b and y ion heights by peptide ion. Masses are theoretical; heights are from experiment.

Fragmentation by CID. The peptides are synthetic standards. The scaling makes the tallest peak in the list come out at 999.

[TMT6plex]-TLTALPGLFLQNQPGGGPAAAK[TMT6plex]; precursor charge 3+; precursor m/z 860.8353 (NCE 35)
343.72 14 y5^2
376.28 143 y1
444.30 14 b2
447.31 271 y2
518.35 143 y3
541.81 57 y10^2
545.35 29 b3
589.39 29 y4
598.83 57 y11^2
616.39 86 b4
686.44 214 y5
719.40 57 y13^2
729.47 671 b5
743.46 128 y6
800.48 86 y7
826.52 14 b6
849.48 43 y15^2
883.55 43 b7
954.56 999 y9
983.06 14 y18^2
996.63 157 b8
1018.58 14 y19^2
1069.10 43 y20^2
1082.62 71 y10
1143.70 128 b9
1196.66 57 y11
1256.78 100 b10
1324.72 14 y12
1384.84 71 b11
1498.88 43 b12
1626.94 257 b13

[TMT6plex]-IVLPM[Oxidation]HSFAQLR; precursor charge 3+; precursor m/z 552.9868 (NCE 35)
343.25 133 b1
429.73 266 y7^2
442.32 599 b2
468.78 333 b6^2
487.30 200 y4
512.30 999 b7^2
585.83 67 b8^2
621.35 67 b9^2
634.37 666 y5
685.38 67 b10^2
721.40 733 y6
741.92 67 b11^2
799.49 333 b5
858.46 333 y7

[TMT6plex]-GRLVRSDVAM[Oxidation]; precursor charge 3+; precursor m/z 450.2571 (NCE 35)
166.05 333 y1
222.15 167 b2^2
336.16 167 y3
507.31 999 b7^2
556.84 333 b8^2
592.36 500 b9^2